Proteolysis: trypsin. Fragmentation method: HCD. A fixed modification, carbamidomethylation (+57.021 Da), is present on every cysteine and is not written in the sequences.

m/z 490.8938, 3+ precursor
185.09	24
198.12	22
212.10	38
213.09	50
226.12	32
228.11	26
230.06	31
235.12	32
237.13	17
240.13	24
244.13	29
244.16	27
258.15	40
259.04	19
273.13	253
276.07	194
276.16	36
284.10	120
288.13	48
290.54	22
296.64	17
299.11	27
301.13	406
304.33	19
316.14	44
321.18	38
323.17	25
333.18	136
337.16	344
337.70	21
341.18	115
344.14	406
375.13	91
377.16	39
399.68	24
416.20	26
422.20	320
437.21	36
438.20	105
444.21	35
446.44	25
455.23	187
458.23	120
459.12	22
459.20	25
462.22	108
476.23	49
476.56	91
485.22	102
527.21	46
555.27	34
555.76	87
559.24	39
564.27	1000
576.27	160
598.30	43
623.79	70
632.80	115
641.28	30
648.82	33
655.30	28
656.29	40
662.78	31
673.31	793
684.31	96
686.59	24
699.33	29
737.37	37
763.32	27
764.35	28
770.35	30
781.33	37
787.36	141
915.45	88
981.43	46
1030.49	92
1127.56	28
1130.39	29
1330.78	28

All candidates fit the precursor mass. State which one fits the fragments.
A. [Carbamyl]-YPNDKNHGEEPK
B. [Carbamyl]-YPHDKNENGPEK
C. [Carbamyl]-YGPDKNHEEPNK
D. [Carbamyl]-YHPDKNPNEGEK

Pick D, [Carbamyl]-YHPDKNPNEGEK.

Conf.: 99%
Annotation:
  185.09 internal PD-CO
  212.10 internal NP
  213.09 internal PD
  235.12 internal HP
  244.13 internal DK
  258.15 y2-H2O
  276.16 y2
  316.14 a2
  333.18 y3
  337.16 y6++
  341.18 internal PDK
  344.14 b2
  399.68 b6++
  422.20 y11+++
  444.21 y4-H2O
  455.23 internal PDKN
  458.23 y8++
  462.22 y4
  485.22 parent-NH3+++
  527.21 internal PNEGE
  555.27 y10-H2O++
  555.76 y10-NH3++
  559.24 y5-NH3
  564.27 y10++
  576.27 y5
  623.79 y11-H2O++
  632.80 y11++
  655.30 y6-H2O
  656.29 y6-NH3
  662.78 b11++
  673.31 y6
  684.31 b5
  781.33 b6-NH3
  787.36 y7
  915.45 y8
  1030.49 y9